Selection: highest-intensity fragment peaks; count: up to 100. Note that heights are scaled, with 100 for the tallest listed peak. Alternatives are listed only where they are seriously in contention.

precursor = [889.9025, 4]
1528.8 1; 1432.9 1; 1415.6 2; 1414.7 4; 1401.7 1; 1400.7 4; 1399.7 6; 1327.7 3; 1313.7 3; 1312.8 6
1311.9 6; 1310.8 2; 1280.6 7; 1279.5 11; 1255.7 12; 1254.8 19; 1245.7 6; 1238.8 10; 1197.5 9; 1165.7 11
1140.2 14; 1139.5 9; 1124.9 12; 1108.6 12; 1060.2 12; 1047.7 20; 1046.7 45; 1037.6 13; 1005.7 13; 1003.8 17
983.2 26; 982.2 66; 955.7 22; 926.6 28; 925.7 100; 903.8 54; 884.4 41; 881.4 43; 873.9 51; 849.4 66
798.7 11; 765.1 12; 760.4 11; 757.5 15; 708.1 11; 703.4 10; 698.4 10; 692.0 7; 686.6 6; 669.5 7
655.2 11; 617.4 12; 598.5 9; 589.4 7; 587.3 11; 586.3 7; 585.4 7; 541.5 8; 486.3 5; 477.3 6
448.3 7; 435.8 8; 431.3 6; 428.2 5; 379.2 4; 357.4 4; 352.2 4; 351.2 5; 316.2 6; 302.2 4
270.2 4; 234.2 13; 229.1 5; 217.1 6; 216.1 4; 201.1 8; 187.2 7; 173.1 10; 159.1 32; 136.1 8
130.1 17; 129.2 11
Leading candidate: RLSENNC[+31.9898]SLDDWEIGAGHLSSSAFNSEKNESK
Probability correct: 85%
Next best: n/a
Chemical formula: C146H226N44O58S; Theoretical neutral mass: 3555.5808 Da; Precursor error: +0.0 ppm; Backbone bonds with an ion: 15 of 31; Protein match: LIM domain and actin-binding protein 1 (Lima1, Q9ERG0); Location: 223-254; Species: Mus musculus; Precursor neutral mass: 3555.581 Da; Residues whose order the peaks leave open: R1-L2, N5-C7, S8-L9, A16-L19, S21-K28, N29-E30, S31-K32
Fragment matches: 925.7 -> y18++, 849.4 -> b7, 982.2 -> y19++, 903.8 -> y25+++, 1046.7 -> y20++, 159.1 -> immonium W, 1254.8 -> y23++, 130.1 -> y1-NH3, 1037.6 -> y20-H2O++, 234.2 -> y2, 617.4 -> y18+++, 1108.6 -> b30+++, 798.7 -> y22+++, 655.2 -> y19+++, 129.2 -> a1 or y1-H2O, 760.4 -> y21+++, 587.3 -> y5-H2O, 1279.5 -> b11, 708.1 -> y13++, 698.4 -> y20+++, 598.5 -> y17+++, 1197.5 -> y22++, 1139.5 -> y21++, 1280.6 -> b11 isotope, 1245.7 -> y23-H2O++, 217.1 -> y2-NH3, 477.3 -> y4, 486.3 -> b4, 357.4 -> b3, 270.2 -> b2, 216.1 -> y2-H2O, 1414.7 -> y13, 1327.7 -> y12, 1415.6 -> y13 isotope

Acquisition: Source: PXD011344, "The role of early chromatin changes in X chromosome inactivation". The specimen is from Mus musculus. Sample details: strain: TX1072 female embryonic stem cell line or derived clone; material: embryonic stem cell nuclear extract; extract: anti-FLAG immunoprecipitation, on-bead digest. Digestion of the proteins employed trypsin. Fragment spectra were generated by HCD and measured on Orbitrap Fusion. Fragments were measured at unit resolution, so match them within 0.5 m/z.